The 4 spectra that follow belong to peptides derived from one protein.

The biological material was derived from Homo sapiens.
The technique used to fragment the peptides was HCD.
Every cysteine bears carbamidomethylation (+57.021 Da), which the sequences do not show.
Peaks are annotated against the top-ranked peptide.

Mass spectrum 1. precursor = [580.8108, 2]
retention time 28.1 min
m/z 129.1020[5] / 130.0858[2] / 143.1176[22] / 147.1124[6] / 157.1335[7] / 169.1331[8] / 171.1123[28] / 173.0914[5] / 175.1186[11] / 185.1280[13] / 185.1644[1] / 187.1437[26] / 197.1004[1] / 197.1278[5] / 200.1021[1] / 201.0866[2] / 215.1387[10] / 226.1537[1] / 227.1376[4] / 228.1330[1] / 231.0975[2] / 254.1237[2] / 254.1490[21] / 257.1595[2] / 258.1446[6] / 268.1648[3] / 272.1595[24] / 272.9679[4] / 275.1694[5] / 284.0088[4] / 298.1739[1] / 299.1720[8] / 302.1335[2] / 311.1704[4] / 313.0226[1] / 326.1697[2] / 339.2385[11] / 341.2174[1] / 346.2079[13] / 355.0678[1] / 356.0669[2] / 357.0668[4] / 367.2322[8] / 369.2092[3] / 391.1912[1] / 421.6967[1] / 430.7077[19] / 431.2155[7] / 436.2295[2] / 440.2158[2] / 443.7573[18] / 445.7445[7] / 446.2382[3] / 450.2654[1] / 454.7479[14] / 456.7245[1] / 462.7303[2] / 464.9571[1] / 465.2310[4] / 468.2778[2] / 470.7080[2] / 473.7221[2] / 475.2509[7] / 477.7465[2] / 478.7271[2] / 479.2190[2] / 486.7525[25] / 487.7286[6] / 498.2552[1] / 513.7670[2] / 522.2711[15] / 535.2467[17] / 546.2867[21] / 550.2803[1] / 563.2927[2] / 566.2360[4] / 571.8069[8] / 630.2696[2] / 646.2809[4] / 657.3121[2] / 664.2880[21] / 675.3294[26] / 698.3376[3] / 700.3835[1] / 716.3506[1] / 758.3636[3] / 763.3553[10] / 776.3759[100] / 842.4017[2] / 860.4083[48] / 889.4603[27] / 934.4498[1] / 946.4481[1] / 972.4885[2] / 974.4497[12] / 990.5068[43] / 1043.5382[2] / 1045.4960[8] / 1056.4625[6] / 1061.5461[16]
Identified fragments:
y1-H2O+ 129.1020
y1-NH3+ 130.0858
a2+ 143.1176
y1+ 147.1124
b2+ 171.1123
internal AT 173.0914
internal TL-CO 187.1437
internal TL-H2O 197.1278
internal AQ 200.1021
internal EA 201.0866
internal TL 215.1387
internal TE 231.0975
b3-H2O+ 254.1490
y2-H2O+ 257.1595
y2-NH3+ 258.1446
b3+ 272.1595
y2+ 275.1694
internal TEA 302.1335
y3+ 346.2079
b4-H2O+ 367.2322
y8-H2O++ 436.2295
b5-H2O+ 468.2778
y4+ 475.2509
y9-H2O++ 486.7525
y10-H2O++ 522.2711
y5+ 546.2867
p-H2O++ 571.8069
y6-H2O+ 657.3121
y6+ 675.3294
y7-H2O+ 758.3636
y7+ 776.3759
y8+ 889.4603
y9-H2O+ 972.4885
y9+ 990.5068
y10-H2O+ 1043.5382
y10+ 1061.5461
Best candidate: VATLTEAEAQK (confidence 0.99)

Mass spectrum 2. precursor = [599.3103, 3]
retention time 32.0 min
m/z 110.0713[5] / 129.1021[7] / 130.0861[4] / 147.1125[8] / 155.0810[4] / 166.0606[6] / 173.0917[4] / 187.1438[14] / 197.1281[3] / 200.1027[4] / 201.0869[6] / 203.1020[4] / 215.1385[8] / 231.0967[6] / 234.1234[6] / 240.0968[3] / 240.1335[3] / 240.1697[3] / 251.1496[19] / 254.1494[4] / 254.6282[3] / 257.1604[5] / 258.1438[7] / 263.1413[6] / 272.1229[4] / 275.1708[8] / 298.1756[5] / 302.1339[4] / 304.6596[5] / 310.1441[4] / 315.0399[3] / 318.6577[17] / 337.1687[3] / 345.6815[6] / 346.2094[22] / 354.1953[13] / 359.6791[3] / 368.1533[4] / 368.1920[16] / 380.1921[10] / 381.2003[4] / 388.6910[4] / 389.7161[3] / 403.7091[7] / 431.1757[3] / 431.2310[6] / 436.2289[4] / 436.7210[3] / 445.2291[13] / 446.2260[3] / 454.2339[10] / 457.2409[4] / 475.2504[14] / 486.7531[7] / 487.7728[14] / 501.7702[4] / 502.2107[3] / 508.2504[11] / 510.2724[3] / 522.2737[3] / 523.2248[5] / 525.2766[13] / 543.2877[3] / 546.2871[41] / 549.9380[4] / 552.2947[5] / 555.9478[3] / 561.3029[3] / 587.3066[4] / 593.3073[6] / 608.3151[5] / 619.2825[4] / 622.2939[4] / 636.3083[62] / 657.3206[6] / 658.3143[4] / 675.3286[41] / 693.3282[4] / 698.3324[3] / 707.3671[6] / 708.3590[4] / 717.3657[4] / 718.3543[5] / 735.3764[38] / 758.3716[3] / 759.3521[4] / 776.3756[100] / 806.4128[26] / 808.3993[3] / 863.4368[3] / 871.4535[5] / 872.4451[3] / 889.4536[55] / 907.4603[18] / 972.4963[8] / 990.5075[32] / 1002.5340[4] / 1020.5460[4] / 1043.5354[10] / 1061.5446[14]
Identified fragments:
immonium H 110.0713
y1-H2O+ 129.1021
y1-NH3+ 130.0861
y1+ 147.1125
internal AT-H2O 155.0810
internal AT 173.0917
internal TL-CO 187.1438
internal TL-H2O 197.1281
internal AQ 200.1027
internal EA 201.0869
internal TE-CO 203.1020
internal TL 215.1385
internal TE 231.0967
b2+ 251.1496
b4++ 254.6282
y2-H2O+ 257.1604
y2-NH3+ 258.1438
internal AEA 272.1229
y2+ 275.1708
internal TEA 302.1339
b5-NH3++ 310.1441
b5++ 318.6577
y3+ 346.2094
b6-NH3++ 359.6791
b6++ 368.1920
b3+ 380.1921
y7++ 388.6910
b7++ 403.7091
internal TEAE 431.1757
y8-H2O++ 436.2289
y8-NH3++ 436.7210
y8++ 445.2291
b8++ 454.2339
y4-H2O+ 457.2409
y4+ 475.2504
y9-H2O++ 486.7531
b9-H2O++ 501.7702
b4+ 508.2504
y10-H2O++ 522.2737
internal HEQQ 523.2248
y5+ 546.2871
b10-H2O++ 552.2947
b10++ 561.3029
p-H2O+++ 593.3073
a5+ 608.3151
b5-NH3+ 619.2825
b5+ 636.3083
y6-H2O+ 657.3206
y6+ 675.3286
b6-H2O+ 717.3657
b6-NH3+ 718.3543
b6+ 735.3764
y7-H2O+ 758.3716
y7-NH3+ 759.3521
y7+ 776.3756
b7+ 806.4128
y8-H2O+ 871.4535
y8+ 889.4536
b8+ 907.4603
y9-H2O+ 972.4963
y9+ 990.5075
b9-H2O+ 1002.5340
b9+ 1020.5460
y10-H2O+ 1043.5354
y10+ 1061.5446
Best candidate: IHEQQVATLTEAEAQK (confidence 0.99)

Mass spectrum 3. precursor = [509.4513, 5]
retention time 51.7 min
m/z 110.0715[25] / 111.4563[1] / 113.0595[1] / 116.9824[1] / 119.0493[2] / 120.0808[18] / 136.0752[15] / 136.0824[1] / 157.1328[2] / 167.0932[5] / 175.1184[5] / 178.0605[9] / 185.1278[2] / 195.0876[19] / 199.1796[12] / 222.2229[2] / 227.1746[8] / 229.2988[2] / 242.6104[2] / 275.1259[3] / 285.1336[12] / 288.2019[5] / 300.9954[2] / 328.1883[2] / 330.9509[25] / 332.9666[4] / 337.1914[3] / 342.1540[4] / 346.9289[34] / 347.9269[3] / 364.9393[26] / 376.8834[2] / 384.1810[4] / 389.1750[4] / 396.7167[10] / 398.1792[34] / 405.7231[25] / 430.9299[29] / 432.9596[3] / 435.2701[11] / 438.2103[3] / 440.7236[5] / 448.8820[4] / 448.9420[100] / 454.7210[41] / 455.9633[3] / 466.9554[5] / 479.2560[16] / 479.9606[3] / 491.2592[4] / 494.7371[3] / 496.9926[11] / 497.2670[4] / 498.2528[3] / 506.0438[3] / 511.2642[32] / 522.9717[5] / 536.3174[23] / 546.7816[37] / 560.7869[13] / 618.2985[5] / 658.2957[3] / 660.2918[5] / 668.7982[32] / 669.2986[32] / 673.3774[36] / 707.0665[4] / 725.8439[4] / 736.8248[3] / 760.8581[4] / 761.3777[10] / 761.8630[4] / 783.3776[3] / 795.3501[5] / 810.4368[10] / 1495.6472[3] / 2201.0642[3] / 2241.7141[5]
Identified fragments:
immonium H 110.0715
immonium F 120.0808
immonium Y 136.0752
y1+ 175.1184
b2+ 285.1336
y2+ 288.2019
y5-H2O++ 328.1883
y5++ 337.1914
y6-H2O++ 396.7167
y6++ 405.7231
y3+ 435.2701
y7++ 479.2560
p-NH3^5 506.0438
y4+ 536.3174
y8++ 560.7869
y9++ 618.2985
y5+ 673.3774
y6+ 810.4368
Best candidate: HFNTTHLLALCDYFHHTFIR (confidence 0.99)

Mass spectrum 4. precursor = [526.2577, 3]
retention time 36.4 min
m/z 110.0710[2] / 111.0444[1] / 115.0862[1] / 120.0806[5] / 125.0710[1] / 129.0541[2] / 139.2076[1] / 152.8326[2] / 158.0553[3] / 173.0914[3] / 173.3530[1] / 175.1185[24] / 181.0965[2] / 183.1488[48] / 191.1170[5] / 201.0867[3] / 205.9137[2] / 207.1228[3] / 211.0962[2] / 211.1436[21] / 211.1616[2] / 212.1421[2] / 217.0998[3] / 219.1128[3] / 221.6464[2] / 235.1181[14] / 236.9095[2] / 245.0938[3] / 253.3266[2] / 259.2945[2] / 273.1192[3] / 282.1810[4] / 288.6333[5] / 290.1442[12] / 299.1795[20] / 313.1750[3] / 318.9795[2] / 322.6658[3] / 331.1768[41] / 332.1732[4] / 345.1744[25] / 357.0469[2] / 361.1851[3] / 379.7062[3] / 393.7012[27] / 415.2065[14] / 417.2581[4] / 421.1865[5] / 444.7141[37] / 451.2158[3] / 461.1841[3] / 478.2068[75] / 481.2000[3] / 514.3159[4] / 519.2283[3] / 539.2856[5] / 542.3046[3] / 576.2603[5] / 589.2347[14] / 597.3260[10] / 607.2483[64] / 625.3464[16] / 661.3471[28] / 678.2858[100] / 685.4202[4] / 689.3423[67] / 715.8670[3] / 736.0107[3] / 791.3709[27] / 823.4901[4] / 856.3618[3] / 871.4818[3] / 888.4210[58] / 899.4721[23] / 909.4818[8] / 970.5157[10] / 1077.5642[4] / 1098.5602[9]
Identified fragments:
immonium H 110.0710
internal AE-CO 173.0914
y1+ 175.1185
b2-CH4SO+ 181.0965
internal PL-CO 183.1488
internal AE 201.0867
internal PH-CO 207.1228
y3++ 211.0962
internal PL 211.1436
a2+ 217.0998
internal PH 235.1181
b2+ 245.0938
y2-NH3+ 273.1192
internal PLA 282.1810
b5++ 288.6333
y2+ 290.1442
internal PPH 332.1732
b6++ 345.1744
b7++ 393.7012
b4-CH4SO+ 415.2065
y3+ 421.1865
y8++ 444.7141
y4-NH3+ 461.1841
y4+ 478.2068
internal PPHPL 542.3046
b5+ 576.2603
y5-H2O+ 589.2347
y5+ 607.2483
b6-CH4SO+ 625.3464
a6+ 661.3471
y6+ 678.2858
b6+ 689.3423
y7+ 791.3709
a8+ 871.4818
y8+ 888.4210
b8+ 899.4721
b9+ 970.5157
y10+ 1098.5602
Best candidate: M(+15.99)PPHPLPLAEGMDR (confidence 0.99)

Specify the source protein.
Uncharacterized protein C8orf74 (C8orf74, Q6P047).

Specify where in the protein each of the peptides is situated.
HFNTTHLLALCDYFHHTFIR (101-120), MPPHPLPLAEGMDR (146-159), IHEQQVATLTEAEAQK (163-178), VATLTEAEAQK (168-178).

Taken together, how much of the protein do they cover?
In residues: 50 of 294, or 17%.